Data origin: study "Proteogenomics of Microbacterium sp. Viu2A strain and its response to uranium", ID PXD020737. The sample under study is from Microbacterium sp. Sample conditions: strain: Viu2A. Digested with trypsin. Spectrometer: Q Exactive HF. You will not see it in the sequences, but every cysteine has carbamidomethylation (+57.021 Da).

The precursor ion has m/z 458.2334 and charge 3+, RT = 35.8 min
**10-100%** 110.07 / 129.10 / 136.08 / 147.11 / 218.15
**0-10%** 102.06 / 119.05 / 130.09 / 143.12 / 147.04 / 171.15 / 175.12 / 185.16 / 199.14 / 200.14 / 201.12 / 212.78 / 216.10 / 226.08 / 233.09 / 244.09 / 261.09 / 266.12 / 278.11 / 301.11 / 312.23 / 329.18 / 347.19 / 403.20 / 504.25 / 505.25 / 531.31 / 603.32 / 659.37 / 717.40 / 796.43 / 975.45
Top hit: YNEGIHQAIEAK (0.99)
Precursor error: +0.1 ppm
Bond coverage: 7 of 11
Neutral mass: 1371.678 Da
Residues the ladder does not order: Y1-N2, E3-I5, A8-I9
Fragment ions: 102.06 -> Imm-E; 110.07 -> Imm-H; 129.10 -> y1-H2O; 130.09 -> y1-NH3; 136.08 -> Imm-Y; 147.11 -> y1; 200.14 -> y2-H2O; 201.12 -> y2-NH3; 216.10 -> int. NE-CO; 218.15 -> y2; 226.08 -> int. NE-H2O; 244.09 -> int. NE; 261.09 -> b2-NH3; 266.12 -> int. HQ; 278.11 -> b2; 301.11 -> int. NEG; 329.18 -> y3-H2O; 347.19 -> y3; 531.31 -> y5; 659.37 -> y6; 796.43 -> y7